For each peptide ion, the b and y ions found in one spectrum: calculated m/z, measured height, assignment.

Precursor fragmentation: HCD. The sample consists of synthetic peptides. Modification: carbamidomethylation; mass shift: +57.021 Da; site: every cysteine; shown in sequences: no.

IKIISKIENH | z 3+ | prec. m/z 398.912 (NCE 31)
(156.077,730) y1,
(242.186,360) b2,
(256.627,90) y4^2,
(270.120,400) y2,
(320.674,140) y5^2,
(342.244,20) b6^2,
(355.270,210) b3,
(364.190,450) y6^2,
(399.162,430) y3,
(420.732,520) y7^2,
(468.354,30) b4,
(477.274,760) y8^2,
(512.246,580) y4,
(541.322,640) y9^2,
(555.386,90) b5,
(640.341,220) y5,
(683.481,60) b6,
(727.373,1000) y6,
(840.457,400) y7,
(953.541,70) y8

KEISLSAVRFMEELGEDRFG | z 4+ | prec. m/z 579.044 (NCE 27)
(223.108,20) y2,
(340.654,70) y6^2,
(371.229,10) b3,
(379.209,30) y3,
(397.196,90) y7^2,
(464.583,10) b12^3,
(492.795,40) b9^2,
(494.236,210) y4,
(566.330,50) b10^2,
(571.345,40) b5,
(623.278,150) y5,
(631.850,100) b11^2,
(658.377,10) b6,
(680.300,670) y6,
(696.371,310) b12^2,
(697.690,10) b18^3,
(729.414,20) b7,
(760.893,1000) b13^2,
(793.384,90) y7,
(817.435,80) b14^2,
(828.396,10) y14^2,
(845.945,30) b15^2,
(871.912,10) y15^2

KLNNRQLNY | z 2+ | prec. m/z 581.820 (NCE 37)
(182.081,165) y1,
(242.186,101) b2,
(296.124,127) y2,
(313.690,51) b5^2,
(356.229,25) b3,
(377.720,127) b6^2,
(434.262,127) b7^2,
(470.272,25) b4,
(491.283,203) b8^2,
(693.368,89) y5,
(754.432,127) b6,
(807.411,177) y6,
(867.516,101) b7,
(921.454,1000) y7,
(981.559,76) b8,
(1034.538,760) y8